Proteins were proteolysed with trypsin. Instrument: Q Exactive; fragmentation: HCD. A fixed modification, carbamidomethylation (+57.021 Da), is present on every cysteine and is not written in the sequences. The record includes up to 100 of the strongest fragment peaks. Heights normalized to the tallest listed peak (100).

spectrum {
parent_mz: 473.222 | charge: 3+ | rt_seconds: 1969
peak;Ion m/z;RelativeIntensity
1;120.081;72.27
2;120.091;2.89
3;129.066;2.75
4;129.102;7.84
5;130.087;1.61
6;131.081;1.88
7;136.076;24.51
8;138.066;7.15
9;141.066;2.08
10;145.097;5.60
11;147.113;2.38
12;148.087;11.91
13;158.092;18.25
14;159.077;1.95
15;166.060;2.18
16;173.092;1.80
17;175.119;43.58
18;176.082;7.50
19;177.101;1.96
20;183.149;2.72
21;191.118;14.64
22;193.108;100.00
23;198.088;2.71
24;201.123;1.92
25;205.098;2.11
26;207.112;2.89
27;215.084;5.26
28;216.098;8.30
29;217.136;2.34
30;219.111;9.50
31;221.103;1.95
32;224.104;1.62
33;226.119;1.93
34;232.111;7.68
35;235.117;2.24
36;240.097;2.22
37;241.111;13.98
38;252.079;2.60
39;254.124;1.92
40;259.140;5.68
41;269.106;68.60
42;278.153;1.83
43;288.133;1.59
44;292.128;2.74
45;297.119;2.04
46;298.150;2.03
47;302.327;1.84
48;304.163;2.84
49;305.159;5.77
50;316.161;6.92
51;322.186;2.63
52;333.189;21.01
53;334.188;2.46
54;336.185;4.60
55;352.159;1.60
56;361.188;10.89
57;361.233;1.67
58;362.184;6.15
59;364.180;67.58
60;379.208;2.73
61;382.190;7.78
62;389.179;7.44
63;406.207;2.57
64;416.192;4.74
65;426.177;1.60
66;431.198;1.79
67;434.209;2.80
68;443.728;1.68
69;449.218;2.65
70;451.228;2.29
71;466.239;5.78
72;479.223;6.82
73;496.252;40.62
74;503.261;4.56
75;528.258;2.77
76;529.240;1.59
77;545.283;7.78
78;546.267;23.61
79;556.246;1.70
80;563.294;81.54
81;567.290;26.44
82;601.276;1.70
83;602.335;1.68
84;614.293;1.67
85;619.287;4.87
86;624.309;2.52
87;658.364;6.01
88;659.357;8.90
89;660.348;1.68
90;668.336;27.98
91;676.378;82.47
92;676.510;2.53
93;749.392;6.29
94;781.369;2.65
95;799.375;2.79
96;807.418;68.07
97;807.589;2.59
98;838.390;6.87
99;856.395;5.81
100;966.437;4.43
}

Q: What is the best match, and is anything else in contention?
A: FASQQGMTAYGTR [0.99]

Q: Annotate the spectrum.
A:
ion	m/z
y1	175.119
y3	333.189
y4	496.252
y5	567.290
y6	668.336
y7	799.375
y8	856.395
b2	219.111
b4	434.209
b6	619.287
y1-NH3	158.092
y2-NH3	259.140
y3-NH3	316.161
y4-NH3	479.223
y7-H2O	781.369
y8-H2O	838.390
y9-H2O	966.437
b3-H2O	288.133
b4-H2O	416.192
b6-H2O	601.276
a2	191.118
a3	278.153
a4	406.207
int. AYG	292.128
imm(F)	120.081
imm(Y)	136.076

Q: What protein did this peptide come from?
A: Calponin-1 (Cnn1, Q08091), residues 173 to 185.

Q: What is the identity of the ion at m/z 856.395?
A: Assignment for m/z 856.395: y8, i.e. the last 8 residues (GMTAYGTR), charge 1+.

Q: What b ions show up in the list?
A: b2, b4 and b6.

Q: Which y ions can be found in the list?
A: y1, y3, y4, y5, y6, y7 and y8.